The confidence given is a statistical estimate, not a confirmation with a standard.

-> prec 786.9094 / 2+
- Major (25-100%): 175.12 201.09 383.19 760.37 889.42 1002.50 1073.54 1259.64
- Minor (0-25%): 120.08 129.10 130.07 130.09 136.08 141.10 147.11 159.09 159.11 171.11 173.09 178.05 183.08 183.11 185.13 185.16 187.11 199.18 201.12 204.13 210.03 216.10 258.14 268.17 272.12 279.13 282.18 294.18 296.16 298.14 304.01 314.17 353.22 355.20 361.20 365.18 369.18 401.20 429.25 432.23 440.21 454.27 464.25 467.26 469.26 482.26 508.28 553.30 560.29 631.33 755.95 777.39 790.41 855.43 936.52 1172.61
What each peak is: 175.12: y1 +R | 361.20: y2 +W | 432.23: y3 +A | 560.29: y4 +Q | 631.33: y5 +A | 760.37: y6 +E | 889.42: y7 +E | 1002.50: y8 +L | 1073.54: y9 +A | 1172.61: y10 +V | 1259.64: y11 +S | 201.09: b2 +EA | 314.17: b3 +L | 401.20: b4 +S | 183.08: b2-H2O | 296.16: b3-H2O | 383.19: b4-H2O | 482.26: b5-H2O | 553.30: b6-H2O | 173.09: a2 | 159.11: int(SV-CO) | 171.11: int(VA) | 183.11: int(LS-H2O) | 185.13: int(AL) | 187.11: int(SV) | 201.12: int(LS) | 258.14: int(SVA) | 159.09: imm W
Interpretation: EALSVALEEAQAWR (99%)
Chemical formula: C69H109N19O23
Calculated mass: 1571.7944 Da
Precursor error: +6.3 ppm
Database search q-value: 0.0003
Protein's organism: Homo sapiens

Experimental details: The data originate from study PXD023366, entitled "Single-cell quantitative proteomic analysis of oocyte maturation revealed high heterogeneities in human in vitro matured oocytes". This sample is of Homo sapiens origin. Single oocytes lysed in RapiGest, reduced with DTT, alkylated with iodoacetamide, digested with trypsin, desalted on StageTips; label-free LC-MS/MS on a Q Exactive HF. The sample: material: oocyte (single cell); time: metaphase II; treatment: in vitro maturation. The enzyme used for digestion was trypsin. How were the spectra acquired? On Q Exactive HF, using HCD.